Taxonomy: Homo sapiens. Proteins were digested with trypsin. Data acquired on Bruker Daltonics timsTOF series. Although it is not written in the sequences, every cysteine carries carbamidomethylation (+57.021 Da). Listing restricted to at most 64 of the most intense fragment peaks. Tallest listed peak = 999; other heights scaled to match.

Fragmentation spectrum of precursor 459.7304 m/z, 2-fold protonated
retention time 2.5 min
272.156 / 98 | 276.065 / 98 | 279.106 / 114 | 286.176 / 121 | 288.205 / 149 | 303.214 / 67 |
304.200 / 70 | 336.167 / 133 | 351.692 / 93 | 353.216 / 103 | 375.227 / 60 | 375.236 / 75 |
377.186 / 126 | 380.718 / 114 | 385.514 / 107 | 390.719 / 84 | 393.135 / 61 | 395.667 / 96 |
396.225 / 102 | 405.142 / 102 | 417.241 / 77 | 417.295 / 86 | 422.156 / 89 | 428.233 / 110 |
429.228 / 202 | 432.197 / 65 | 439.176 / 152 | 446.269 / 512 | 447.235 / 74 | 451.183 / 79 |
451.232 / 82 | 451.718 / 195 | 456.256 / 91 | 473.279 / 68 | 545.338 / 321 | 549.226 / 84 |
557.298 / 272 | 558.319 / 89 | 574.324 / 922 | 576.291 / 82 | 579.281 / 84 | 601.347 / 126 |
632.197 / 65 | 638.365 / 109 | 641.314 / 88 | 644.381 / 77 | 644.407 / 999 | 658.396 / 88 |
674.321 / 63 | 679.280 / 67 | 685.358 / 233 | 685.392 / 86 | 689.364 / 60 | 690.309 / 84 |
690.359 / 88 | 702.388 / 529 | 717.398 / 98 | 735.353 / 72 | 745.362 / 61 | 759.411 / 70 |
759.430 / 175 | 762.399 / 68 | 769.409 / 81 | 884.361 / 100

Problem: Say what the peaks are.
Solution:
375.236  y3
446.269  y4
574.324  y5
702.388  y6
351.692  y6(2+)
557.298  y5-NH3
685.358  y6-NH3

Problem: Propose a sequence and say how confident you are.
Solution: DTQQALSR [probable]

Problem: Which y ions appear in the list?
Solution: y3, y4, y5 and y6.

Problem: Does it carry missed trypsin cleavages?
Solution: None.

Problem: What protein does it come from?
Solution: Death-associated protein kinase 1 (DAPK1, P53355), residues 279 to 286.